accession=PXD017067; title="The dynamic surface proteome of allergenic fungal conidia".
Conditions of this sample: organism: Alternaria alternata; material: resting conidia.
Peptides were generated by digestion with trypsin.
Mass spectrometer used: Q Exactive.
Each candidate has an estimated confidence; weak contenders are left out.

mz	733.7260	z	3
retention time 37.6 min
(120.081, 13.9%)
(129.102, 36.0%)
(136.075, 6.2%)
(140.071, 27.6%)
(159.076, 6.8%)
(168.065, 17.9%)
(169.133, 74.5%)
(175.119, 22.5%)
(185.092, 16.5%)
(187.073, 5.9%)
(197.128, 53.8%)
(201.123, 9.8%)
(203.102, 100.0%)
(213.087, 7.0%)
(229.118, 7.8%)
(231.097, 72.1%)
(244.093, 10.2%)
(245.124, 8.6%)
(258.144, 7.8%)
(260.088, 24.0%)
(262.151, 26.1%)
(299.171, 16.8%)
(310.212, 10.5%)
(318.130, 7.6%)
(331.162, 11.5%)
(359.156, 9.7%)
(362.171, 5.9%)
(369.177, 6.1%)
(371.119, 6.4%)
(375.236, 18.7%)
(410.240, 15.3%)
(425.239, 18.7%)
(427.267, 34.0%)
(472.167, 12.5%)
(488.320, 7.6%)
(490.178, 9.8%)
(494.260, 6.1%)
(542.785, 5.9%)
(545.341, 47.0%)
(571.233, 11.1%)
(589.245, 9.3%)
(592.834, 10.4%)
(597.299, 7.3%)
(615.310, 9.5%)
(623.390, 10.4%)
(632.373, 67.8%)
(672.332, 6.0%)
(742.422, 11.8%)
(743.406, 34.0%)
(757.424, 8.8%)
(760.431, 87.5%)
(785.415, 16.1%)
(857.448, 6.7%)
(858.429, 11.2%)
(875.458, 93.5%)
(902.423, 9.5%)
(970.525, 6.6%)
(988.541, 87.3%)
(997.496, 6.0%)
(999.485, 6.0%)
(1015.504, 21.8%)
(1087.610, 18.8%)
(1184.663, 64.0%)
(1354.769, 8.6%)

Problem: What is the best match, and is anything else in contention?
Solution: TESGDVKQGLPVLDQSGLISR (prob. 0.99)

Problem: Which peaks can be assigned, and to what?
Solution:
m/z 175.119: y1
m/z 262.151: y2
m/z 375.236: y3
m/z 488.320: y4
m/z 545.341: y5
m/z 632.373: y6
m/z 760.431: y7
m/z 875.458: y8
m/z 988.541: y9
m/z 1087.610: y10
m/z 1184.663: y11
m/z 592.834: y11^2+
m/z 1354.769: y13
m/z 231.097: b2
m/z 318.130: b3
m/z 490.178: b5
m/z 589.245: b6
m/z 902.423: b9
m/z 1015.504: b10
m/z 245.124: y2-17
m/z 742.422: y7-18
m/z 743.406: y7-17
m/z 857.448: y8-18
m/z 858.429: y8-17
m/z 970.525: y9-18
m/z 213.087: b2-18
m/z 472.167: b5-18
m/z 571.233: b6-18
m/z 997.496: b10-18
m/z 203.102: a2
m/z 169.133: int PV-28
m/z 197.128: int PV
m/z 201.123: int IS
m/z 229.118: int LD
m/z 244.093: int DQ
m/z 258.144: int SGL
m/z 260.088: int SGD
m/z 299.171: int QGL
m/z 310.212: int LPV
m/z 359.156: int SGDV
m/z 425.239: int PVLD
m/z 427.267: int KQGL

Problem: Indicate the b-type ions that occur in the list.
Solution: b2, b3, b5, b6, b9 and b10.